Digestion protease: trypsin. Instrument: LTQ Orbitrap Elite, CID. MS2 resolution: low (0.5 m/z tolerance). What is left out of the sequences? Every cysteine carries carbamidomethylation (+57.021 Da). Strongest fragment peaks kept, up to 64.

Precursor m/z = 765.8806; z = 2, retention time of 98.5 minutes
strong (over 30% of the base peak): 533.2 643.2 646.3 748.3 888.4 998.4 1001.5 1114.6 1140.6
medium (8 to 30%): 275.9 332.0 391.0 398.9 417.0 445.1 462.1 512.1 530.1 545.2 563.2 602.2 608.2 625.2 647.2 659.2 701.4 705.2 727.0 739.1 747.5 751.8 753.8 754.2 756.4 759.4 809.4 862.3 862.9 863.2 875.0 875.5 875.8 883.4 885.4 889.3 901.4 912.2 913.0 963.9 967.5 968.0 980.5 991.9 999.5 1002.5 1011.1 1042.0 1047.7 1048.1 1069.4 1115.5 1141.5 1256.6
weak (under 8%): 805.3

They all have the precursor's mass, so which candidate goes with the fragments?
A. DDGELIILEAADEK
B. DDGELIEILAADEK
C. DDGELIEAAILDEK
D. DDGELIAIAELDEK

B, i.e. DDGELIEILAADEK. Matched b and y fragment ions: 15 for A, 17 for B, 11 for C and 10 for D.

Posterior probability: 0.99
Ion assignments:
- y8, 888.4
- y5, 533.2
- y9, 1001.5
- b9, 998.4
- b6, 643.2
- y6, 646.3
- y10, 1114.6
- b11, 1140.6
- y3, 391.0
- b5, 530.1
- b10, 1069.4
- y4, 462.1
- b8, 885.4
- y8 iso1, 889.3
- b6-H2O, 625.2
- b4, 417.0
- y7, 759.4
- b7-H2O, 754.2
- y9 iso1, 1002.5
- b5-H2O, 512.1
- y6 iso1, 647.2
- b11 iso1, 1141.5
- y10 iso1, 1115.5
- b9 iso1, 999.5
- y4-NH3 or y8^2, 445.1